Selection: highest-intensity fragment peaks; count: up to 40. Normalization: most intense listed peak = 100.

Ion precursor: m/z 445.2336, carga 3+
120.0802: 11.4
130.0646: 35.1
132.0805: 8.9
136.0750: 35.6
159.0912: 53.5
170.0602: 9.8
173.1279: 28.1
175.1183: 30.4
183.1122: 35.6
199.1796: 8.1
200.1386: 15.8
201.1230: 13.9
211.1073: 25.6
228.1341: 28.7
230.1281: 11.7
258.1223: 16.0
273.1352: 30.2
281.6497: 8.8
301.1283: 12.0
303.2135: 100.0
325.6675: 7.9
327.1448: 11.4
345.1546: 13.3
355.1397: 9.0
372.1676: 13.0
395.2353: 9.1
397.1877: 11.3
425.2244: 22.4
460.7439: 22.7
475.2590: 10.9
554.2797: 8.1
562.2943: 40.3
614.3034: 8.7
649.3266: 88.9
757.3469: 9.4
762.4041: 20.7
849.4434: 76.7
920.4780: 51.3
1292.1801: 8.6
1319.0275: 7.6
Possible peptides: {"LNWASLSSGDKR": 0.99}
Mods: none
Theoretical neutral mass: 1332.6786 Da
Error: +0.3 ppm
Bonds covered: 9 of 11
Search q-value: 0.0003
Precursor neutral mass: 1332.679 Da
Fragment annotation: imm. W at 159.0912, internal-SL-CO at 173.1279, y1 at 175.1183, internal-SL-H2O at 183.1122, a2 at 200.1386, internal-SL at 201.1230, b2-NH3 at 211.1073, b2 at 228.1341, internal-WA-CO at 230.1281, internal-WA at 258.1223, y5-NH3²⁺ at 273.1352, y5²⁺ at 281.6497, internal-NW at 301.1283, y2 at 303.2135, internal-WAS-H2O at 327.1448, internal-WAS at 345.1546, internal-NWA at 372.1676, b3-NH3 at 397.1877, y8²⁺ at 425.2244, y9²⁺ at 460.7439, y4 at 475.2590, y5 at 562.2943, y6 at 649.3266, y7 at 762.4041, y8 at 849.4434, y9 at 920.4780

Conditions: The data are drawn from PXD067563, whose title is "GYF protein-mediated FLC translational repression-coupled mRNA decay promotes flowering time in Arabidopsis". The sample under study is from Arabidopsis thaliana. The sample: material: seedlings; time: 1 week old; genotype: gyf-1 complemented with pGYF1-GYF1-GFP; treatment: GFP-Trap pull-down; extract: GFP-Trap immunoprecipitate, on-bead digest. The digesting enzyme was trypsin. Mass spectrometer Orbitrap Eclipse, fragmentation HCD.